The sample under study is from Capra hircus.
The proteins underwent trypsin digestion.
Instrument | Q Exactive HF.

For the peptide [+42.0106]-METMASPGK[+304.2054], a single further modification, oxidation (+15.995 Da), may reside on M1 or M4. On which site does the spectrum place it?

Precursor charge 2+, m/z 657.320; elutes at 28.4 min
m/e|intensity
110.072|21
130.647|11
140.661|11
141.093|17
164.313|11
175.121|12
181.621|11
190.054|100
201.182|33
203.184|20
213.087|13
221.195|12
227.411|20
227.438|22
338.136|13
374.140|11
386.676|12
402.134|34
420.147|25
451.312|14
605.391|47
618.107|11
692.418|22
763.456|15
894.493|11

M1 carries the modification: [+42.0106]-M[+15.9949]ETMASPGK[+304.2054]. Supporting ion data: b1 at 190.054, b3 at 420.147 and y6 at 894.493. Fit: M1, not M4.

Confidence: almost certain, 99%
Interpreted peaks: 190.054: b1; 605.391: y3; 402.134: b3-H2O; 420.147: b3; 692.418: y4; 763.456: y5; 451.312: y1; 894.493: y6